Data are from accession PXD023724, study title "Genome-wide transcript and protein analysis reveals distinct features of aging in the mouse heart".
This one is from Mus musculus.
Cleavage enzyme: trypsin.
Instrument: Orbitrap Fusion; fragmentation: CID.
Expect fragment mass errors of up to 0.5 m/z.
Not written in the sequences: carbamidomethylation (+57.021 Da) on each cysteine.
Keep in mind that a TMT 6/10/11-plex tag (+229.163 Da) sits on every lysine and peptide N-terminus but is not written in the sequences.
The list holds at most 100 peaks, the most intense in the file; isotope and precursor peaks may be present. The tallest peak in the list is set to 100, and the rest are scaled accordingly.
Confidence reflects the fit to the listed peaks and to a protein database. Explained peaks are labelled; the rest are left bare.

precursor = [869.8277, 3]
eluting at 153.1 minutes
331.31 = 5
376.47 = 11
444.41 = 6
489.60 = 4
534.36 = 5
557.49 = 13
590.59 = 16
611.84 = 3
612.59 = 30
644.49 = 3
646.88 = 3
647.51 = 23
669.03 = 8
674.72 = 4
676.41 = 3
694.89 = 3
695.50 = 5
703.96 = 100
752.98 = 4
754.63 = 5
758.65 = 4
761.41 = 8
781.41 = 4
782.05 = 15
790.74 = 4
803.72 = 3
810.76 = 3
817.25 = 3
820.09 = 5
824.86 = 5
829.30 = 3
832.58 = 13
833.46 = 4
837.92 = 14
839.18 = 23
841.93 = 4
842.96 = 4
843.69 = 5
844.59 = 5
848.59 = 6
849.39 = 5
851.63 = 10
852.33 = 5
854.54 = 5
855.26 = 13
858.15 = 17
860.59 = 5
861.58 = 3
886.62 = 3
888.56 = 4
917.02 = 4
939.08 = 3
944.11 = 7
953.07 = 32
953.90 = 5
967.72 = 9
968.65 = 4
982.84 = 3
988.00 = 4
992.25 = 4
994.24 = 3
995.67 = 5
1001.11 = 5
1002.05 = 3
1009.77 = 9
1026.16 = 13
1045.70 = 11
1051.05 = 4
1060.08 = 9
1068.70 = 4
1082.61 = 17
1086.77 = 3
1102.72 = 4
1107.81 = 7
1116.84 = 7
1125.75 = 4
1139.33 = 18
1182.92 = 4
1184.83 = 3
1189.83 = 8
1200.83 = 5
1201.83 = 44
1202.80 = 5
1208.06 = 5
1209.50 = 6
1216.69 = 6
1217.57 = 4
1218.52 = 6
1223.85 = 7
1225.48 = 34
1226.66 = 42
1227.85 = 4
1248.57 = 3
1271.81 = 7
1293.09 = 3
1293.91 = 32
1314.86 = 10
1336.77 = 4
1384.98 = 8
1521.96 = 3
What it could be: unidentified
Neutral mass: 2606.461 Da